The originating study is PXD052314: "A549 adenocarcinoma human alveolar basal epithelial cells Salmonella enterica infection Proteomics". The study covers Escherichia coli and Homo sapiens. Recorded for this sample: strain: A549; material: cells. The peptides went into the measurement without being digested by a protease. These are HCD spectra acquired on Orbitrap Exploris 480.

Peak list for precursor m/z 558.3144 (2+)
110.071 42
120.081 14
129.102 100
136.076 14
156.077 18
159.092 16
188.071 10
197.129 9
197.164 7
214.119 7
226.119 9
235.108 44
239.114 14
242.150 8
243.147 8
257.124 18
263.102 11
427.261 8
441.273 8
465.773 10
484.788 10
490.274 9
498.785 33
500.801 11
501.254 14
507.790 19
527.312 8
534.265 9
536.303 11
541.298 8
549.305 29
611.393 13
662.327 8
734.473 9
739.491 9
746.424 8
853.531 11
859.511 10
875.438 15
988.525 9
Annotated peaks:
m/z 257.124: y2
m/z 242.150: y4^2
m/z 611.393: y5
m/z 739.491: y6
m/z 853.531: y7
m/z 427.261: y7^2
m/z 500.801: y8^2
m/z 263.102: b2
m/z 746.424: b6
m/z 859.511: b7
m/z 498.785: b8^2
m/z 239.114: y2-H2O
m/z 490.274: b8-NH3^2
m/z 235.108: a2
m/z 549.305: p-H2O^2
m/z 243.147: int(NK)
m/z 110.071: imm. H
m/z 120.081: imm. F
Best match: DFNKKILHT, 0.99
Precursor mass error: +0.7 ppm; Share of listed intensity explained: 48%